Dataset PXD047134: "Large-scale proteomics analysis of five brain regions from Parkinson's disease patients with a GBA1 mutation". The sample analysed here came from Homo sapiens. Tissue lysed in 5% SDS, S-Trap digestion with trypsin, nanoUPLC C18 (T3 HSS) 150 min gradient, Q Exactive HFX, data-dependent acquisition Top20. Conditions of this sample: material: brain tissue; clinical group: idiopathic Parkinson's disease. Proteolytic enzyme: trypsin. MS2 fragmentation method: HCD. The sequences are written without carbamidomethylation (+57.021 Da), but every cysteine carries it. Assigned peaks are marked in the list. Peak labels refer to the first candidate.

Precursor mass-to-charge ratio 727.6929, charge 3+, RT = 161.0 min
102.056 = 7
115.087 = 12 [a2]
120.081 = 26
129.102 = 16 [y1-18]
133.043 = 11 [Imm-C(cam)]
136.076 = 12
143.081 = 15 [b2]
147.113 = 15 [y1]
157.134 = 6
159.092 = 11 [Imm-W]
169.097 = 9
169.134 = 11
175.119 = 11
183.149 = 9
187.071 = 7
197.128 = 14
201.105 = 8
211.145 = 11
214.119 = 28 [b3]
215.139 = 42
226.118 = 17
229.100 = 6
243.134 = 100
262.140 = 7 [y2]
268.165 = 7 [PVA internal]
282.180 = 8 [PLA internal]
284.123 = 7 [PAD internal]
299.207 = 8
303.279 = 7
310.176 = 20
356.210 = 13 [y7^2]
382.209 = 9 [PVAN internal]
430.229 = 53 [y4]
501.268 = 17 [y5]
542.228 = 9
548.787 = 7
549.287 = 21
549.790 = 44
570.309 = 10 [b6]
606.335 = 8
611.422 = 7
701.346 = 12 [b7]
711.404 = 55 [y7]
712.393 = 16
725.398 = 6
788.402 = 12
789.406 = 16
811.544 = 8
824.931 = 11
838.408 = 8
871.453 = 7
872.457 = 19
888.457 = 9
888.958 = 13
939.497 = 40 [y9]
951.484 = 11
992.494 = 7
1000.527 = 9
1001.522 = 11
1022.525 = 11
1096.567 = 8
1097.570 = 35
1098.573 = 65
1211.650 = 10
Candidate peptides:
* AAAIGWMPVANCPMPLAPADK (prob. 99%)
Modified residues: only the fixed ones
Calculated monoisotopic mass: 2180.0581 Da
Error: -0.6 ppm
Intensity explained: 33%
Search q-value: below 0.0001
Organism: Homo sapiens
Neutral mass: 2180.057 Da
Stretches of unproven order: I4-W6, P8-C12, P13-M14, P15-L16, P18-A19